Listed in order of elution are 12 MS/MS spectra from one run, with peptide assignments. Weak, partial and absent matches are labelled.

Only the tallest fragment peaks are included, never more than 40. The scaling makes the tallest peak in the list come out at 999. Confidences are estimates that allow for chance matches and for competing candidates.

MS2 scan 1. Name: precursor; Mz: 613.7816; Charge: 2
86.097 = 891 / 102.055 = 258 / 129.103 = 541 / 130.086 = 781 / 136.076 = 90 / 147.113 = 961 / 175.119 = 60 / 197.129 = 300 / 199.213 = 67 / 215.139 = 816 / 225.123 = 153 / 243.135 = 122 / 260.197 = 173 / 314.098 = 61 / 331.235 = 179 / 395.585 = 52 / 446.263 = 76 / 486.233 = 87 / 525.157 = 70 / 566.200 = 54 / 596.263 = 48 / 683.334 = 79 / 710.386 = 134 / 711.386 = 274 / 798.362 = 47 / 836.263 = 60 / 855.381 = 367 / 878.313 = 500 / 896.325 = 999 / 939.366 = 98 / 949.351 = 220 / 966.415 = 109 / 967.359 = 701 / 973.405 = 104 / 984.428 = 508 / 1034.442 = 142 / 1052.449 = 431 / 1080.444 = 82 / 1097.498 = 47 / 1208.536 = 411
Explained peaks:
mz,ion
86.097,immonium L/I
102.055,a1
129.103,y1-H2O
130.086,y1-NH3
147.113,y1
215.139,a2
225.123,b2-H2O
243.135,b2
260.197,y2
331.235,y3
446.263,y4
798.362,y7
855.381,y8
878.313,b8-H2O
896.325,b8
939.366,a9
949.351,b9-H2O
966.415,y9-H2O
967.359,b9
984.428,y9
1052.449,a10
1080.444,b10
1097.498,y10
Suggested sequence: ELEGDNTDAIK, carrying a sodium ion in place of a proton (+21.982 Da) at an undetermined site 0.90

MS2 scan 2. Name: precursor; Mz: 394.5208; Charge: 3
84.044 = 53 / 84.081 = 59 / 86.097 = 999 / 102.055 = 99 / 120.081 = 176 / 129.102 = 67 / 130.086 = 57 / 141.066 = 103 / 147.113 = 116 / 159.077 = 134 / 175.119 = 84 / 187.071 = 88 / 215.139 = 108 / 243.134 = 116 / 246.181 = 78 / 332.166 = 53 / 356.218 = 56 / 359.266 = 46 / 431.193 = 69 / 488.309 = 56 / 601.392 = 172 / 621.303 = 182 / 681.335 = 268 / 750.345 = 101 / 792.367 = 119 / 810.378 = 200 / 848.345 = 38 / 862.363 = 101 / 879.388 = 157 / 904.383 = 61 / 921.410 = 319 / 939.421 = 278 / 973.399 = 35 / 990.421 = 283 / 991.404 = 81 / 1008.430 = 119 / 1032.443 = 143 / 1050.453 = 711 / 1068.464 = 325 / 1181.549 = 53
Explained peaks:
mz,ion
84.044,immonium E-H2O
86.097,immonium L/I
102.055,immonium E
175.119,y1
215.139,a2
243.134,b2
792.367,y7-H2O
810.378,y7
921.410,y8-H2O
939.421,y8
1050.453,y9-H2O
1068.464,y9
1181.549,p
Suggested sequence: IEEELGVQAR with a calcium ion in place of two protons (+37.947 Da) (unlocalised) 0.35; alternatively anything else 0.65

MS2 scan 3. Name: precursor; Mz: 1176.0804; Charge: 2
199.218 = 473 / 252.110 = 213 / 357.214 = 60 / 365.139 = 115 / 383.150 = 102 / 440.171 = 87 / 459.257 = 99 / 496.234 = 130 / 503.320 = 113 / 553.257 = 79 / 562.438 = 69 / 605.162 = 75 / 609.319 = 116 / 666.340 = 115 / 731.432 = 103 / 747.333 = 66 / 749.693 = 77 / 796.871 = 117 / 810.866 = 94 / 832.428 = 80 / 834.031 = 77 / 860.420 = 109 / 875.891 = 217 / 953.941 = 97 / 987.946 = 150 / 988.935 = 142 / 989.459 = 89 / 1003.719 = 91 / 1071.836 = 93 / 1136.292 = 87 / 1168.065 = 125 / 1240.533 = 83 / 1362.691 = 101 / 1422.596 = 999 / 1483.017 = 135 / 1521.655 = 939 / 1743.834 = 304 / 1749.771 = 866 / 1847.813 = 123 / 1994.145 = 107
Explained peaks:
mz,ion
252.110,b2
357.214,internal-VGSL
365.139,b3-H2O
383.150,b3
496.234,b4
503.320,y5
609.319,b5
666.340,b6
731.432,y7
810.866,b14++
832.428,a7
860.420,b7
987.946,b18-H2O++
989.459,b8
1362.691,y13
1422.596,b12
1521.655,b13
1749.771,b15
Suggested sequence: HNMILGH[Carbamidomethyl]ESC[Carbamidomethyl]GEVVEVGSLVK 0.75; alternatively anything else 0.25

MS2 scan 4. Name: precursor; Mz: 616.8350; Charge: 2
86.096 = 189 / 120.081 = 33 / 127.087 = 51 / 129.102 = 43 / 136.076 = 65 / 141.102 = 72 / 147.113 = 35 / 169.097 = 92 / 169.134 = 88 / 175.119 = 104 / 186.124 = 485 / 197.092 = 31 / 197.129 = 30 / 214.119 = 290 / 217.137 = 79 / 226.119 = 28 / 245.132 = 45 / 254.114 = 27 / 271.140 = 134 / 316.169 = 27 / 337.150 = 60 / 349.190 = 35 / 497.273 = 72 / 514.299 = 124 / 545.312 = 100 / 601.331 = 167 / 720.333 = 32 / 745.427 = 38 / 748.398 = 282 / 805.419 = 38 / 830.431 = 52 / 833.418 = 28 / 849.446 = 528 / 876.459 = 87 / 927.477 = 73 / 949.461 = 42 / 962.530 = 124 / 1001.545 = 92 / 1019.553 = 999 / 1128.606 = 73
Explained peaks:
mz,ion
86.096,immonium L/I
120.081,immonium F
175.119,y1
186.124,a2
197.092,b2-NH3
214.119,b2
254.114,b3-NH3
271.140,b3
497.273,y4-NH3
514.299,y4
601.331,y5
748.398,y6
849.446,y7
962.530,y8
1001.545,y9-H2O
1019.553,y9
Suggested sequence: NVGLTFSPLER 0.99

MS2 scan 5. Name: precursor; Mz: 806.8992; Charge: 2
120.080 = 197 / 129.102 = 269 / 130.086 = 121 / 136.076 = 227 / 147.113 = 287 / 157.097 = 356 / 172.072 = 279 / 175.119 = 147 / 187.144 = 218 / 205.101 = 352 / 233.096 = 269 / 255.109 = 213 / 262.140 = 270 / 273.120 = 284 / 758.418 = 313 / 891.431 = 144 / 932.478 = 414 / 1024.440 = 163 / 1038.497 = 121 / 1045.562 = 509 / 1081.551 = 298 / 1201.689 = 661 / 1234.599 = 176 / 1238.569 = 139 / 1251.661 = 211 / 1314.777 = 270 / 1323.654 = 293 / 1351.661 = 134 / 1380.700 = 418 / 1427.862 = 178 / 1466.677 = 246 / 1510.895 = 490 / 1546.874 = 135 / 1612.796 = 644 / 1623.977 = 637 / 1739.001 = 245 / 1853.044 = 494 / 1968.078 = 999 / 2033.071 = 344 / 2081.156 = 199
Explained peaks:
mz,ion
129.102,y1-H2O
130.086,y1-NH3
147.113,y1
205.101,a2
233.096,b2
262.140,y2
1024.440,b9
1081.551,y9
1238.569,b11
1251.661,y11
1323.654,a12
1351.661,b12
1380.700,y12
1466.677,b13
1612.796,p
Suggested sequence: TMEGINLNELTLDK plus a sodium ion in place of a proton (+21.982 Da), site not determined 0.90

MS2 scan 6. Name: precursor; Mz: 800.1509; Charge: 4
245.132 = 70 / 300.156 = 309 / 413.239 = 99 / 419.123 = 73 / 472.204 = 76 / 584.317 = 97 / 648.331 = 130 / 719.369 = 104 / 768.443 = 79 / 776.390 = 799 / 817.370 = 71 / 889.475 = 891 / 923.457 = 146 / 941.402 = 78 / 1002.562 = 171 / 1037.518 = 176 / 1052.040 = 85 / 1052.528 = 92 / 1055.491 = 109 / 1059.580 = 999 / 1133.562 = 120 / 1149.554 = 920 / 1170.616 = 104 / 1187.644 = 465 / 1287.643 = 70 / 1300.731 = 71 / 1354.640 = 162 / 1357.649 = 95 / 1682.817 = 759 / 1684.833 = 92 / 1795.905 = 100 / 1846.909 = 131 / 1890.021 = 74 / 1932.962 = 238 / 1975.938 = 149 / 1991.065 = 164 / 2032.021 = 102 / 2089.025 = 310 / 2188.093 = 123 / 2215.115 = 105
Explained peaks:
mz,ion
300.156,internal-DLA
413.239,internal-DLAL
419.123,internal-MDGD
817.370,b8
923.457,y9
1052.040,y20++
1133.562,y21++
1149.554,y11
1357.649,y13
1682.817,y16
1795.905,y17
1932.962,y18
2032.021,y19
Suggested sequence: TLMDGDLALYAVHLPLDAHPEYGNNSGLAK as its M+2 isotope 0.90

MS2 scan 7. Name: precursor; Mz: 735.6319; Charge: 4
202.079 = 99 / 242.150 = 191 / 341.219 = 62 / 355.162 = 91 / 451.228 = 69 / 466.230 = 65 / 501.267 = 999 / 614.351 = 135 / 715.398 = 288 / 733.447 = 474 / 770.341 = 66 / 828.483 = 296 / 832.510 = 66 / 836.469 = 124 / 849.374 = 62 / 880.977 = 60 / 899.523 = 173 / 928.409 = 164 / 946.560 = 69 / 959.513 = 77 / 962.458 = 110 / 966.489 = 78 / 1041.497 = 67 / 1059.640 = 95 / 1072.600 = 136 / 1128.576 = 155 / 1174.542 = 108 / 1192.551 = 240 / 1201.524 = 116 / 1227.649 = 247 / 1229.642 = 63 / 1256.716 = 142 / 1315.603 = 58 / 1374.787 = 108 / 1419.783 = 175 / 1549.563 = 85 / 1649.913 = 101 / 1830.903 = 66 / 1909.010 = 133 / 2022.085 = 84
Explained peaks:
mz,ion
341.219,internal-ILN
733.447,y6
770.341,b9
832.510,y7
880.977,y15-NH3++
946.560,y8
1059.640,y9
1374.787,y12
1649.913,y14
1909.010,y16
2022.085,y17
Suggested sequence: VDGGAAANNFLMQFQSDILNVPVHRPK as its M+1 isotope 0.90

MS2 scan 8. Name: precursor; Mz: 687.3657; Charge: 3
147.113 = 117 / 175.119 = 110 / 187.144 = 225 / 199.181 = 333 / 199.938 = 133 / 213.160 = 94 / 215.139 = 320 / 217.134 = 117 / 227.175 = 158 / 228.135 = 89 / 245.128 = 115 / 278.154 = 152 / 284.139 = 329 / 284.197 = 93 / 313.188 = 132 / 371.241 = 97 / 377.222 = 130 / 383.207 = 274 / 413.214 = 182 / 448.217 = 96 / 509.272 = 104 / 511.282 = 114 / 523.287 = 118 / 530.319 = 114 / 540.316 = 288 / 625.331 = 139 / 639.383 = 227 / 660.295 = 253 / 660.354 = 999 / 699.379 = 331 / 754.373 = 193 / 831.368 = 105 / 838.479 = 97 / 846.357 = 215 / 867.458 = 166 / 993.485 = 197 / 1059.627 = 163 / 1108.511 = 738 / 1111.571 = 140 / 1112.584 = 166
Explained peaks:
mz,ion
147.113,y1
199.181,a2
227.175,b2
228.135,internal-VQ
278.154,y2
284.139,internal-PW
284.197,b3
313.188,internal-QAL
377.222,y3
383.207,internal-PWV
413.214,internal-ANVQ
523.287,b6-NH3
540.316,b6
639.383,b7
660.354,y5
838.479,b9
993.485,y8
1108.511,y9
Suggested sequence: ILGAANVQALN[Deamidated]GFEPWVMK as its M+1 isotope 0.90

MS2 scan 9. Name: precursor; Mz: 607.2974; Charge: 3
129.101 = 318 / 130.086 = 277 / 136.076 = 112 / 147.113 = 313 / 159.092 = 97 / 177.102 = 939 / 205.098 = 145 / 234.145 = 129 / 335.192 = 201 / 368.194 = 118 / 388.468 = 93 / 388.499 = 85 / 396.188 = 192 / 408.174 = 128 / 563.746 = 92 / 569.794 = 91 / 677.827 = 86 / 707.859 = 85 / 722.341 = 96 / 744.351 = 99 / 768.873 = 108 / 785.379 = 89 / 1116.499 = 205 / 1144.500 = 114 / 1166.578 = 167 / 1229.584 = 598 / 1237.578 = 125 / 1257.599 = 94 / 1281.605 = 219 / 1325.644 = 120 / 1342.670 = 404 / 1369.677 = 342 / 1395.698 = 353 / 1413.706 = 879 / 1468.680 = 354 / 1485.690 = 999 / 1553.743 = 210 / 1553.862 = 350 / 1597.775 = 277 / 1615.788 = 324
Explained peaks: nothing assigned
Suggested sequence: not identified

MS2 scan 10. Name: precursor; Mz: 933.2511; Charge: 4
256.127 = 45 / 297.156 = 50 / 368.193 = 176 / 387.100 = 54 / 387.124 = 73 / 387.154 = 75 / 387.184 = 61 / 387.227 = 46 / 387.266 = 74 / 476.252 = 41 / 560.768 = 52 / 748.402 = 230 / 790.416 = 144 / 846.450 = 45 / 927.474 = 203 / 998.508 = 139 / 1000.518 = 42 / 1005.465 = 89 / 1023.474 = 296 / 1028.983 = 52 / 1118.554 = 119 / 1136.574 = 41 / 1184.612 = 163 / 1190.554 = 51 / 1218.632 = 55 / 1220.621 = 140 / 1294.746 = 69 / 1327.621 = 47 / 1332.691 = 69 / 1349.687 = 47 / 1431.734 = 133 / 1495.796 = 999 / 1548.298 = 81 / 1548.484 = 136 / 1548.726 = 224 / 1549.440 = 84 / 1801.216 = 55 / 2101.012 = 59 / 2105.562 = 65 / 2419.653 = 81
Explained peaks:
mz,ion
297.156,b3-H2O
368.193,b4-H2O
748.402,y14++
790.416,y7
846.450,b17-H2O++
927.474,y8
998.508,y9
1184.612,y11
1495.796,y14
Suggested sequence: NLSAIFGVPTGLSDHSLDPVLVPTLSVAHGAC[Carbamidomethyl]IIEK as its M+2 isotope 0.60; alternatively anything else 0.40

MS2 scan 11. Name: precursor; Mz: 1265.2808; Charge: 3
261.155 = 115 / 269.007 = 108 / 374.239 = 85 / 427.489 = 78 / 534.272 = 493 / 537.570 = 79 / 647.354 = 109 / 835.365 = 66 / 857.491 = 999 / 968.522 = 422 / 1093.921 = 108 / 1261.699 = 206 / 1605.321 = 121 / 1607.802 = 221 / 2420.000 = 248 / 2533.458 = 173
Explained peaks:
mz,ion
261.155,y2
374.239,y3
534.272,y4
647.354,y5
857.491,y7
968.522,y8-NH3
1261.699,y10
Suggested sequence: TSYANSADFADKEQDIGFILSEEYLQPLLC[Carbamidomethyl]LNK as its M+1 isotope 0.35; alternatively TSYAN[Deamidated]SADFADKEQDIGFILSEEYLQPLLC[Carbamidomethyl]LNK 0.15; alternatively anything else 0.50

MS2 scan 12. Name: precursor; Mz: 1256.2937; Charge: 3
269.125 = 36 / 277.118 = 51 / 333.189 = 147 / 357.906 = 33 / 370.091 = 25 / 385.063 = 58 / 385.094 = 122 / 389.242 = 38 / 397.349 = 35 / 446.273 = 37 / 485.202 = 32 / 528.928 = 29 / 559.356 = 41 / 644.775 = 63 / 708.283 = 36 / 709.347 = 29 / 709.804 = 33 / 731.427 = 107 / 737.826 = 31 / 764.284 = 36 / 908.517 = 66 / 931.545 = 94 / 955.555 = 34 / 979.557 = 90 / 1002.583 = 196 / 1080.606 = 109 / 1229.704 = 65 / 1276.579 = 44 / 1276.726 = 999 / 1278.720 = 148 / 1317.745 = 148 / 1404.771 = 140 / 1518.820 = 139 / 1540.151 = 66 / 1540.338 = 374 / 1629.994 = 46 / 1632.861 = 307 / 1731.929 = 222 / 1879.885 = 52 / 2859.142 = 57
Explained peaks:
mz,ion
389.242,y3
731.427,y6
931.545,y8
1002.583,y9
1229.704,y11
Suggested sequence: QLN[Deamidated]GSIESQATSVAESSSSVEQMVSNIASITQILEK 0.35; alternatively QLNGSIESQATSVAESSSSVEQMVSNIASITQILEK as its M+1 isotope 0.15; alternatively QLNGSIESQATSVAESSSSVEQMVSN[Deamidated]IASITQILEK 0.05; alternatively anything else 0.45

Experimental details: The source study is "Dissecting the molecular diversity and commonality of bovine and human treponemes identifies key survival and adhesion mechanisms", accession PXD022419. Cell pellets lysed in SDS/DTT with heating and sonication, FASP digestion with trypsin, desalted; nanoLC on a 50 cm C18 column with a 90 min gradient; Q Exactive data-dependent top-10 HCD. Recorded for this sample: organism: Treponema phagedenis; material: cell pellet. The digestion used trypsin. The mass spectrometer was Q Exactive.